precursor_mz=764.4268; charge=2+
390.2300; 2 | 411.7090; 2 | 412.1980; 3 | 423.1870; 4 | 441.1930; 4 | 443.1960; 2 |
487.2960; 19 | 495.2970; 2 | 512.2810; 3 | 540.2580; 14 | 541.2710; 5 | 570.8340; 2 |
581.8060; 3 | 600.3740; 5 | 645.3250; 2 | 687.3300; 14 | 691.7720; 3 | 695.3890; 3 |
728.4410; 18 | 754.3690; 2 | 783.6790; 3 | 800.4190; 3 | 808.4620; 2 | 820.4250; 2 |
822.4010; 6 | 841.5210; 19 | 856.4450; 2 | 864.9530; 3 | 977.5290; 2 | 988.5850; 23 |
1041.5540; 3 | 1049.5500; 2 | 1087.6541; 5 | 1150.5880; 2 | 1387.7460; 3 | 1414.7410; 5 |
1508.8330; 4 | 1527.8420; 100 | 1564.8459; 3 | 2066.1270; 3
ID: (pyro)-QLSEVFIQLPSRK, confident
Chemical formula: C70H114N18O20
Monoisotopic mass: 1526.8457 Da
Precursor mass error: -4.3 ppm
Share of listed intensity explained: 76%
Bonds covered: 6 of 12
Neutral mass: 1526.839 Da
Order not fixed by the main ion series: Q1-E4, P10-K13
Labelled peaks:
| m/z | ion |
|---|---|
| 487.2960 | y4 |
| 600.3740 | y5 +L |
| 728.4410 | y6 +Q |
| 841.5210 | y7 +I |
| 988.5850 | y8 +F |
| 1087.6541 | y9 +V |
| 441.1930 | b4 |
| 540.2580 | b5 +V |
| 687.3300 | b6 +F |
| 800.4190 | b7 +I |
| 1041.5540 | b9 +QL |
| 423.1870 | b4-H2O |
| 1527.8420 | precursor |

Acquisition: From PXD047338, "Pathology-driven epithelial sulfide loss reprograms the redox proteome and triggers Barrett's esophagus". This one is from Homo sapiens. Peptides were produced with trypsin as the protease. Instrument of acquisition: timsTOF Pro 2.